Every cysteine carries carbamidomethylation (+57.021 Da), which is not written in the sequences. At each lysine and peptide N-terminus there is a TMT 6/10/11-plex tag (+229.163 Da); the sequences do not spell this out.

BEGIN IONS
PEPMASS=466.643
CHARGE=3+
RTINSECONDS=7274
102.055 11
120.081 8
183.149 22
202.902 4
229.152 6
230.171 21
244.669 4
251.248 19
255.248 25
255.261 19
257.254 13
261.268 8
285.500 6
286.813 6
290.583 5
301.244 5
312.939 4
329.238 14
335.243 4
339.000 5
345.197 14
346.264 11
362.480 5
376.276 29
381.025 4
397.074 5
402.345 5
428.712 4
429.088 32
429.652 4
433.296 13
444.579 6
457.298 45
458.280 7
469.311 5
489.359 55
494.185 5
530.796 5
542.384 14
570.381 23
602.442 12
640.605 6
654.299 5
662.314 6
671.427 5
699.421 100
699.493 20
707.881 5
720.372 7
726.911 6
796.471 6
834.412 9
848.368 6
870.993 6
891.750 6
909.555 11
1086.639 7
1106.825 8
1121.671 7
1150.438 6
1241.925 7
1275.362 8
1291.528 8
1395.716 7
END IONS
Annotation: 102.06 -> immonium E, 230.17 -> intact tag, 301.24 -> a_1, 329.24 -> b_1, 376.28 -> y_1, 457.30 -> b_2, 489.36 -> y_2, 542.38 -> a_3, 570.38 -> b_3, 602.44 -> y_3, 671.43 -> a_4, 699.42 -> b_4, 699.49 -> y_4, 796.47 -> b_5, 909.56 -> b_6
Top candidate: VQLEPIIK (99%)
Modifications: only the fixed ones
Elemental formula: C60[13C]8H118N12[15N]2O16
Intensity explained: 48%
Protein match: Apolipoprotein A-Ib (A0A3Q2D4Y7)
Protein's organism: Cyprinodon variegatus
Precursor neutral mass: 1396.907 Da
Stretches of unproven order: none

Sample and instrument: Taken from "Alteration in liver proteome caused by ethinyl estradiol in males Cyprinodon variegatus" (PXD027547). The sample comes from Cyprinodon variegatus. Digestion protease: trypsin. Instrument used: LTQ Orbitrap Elite.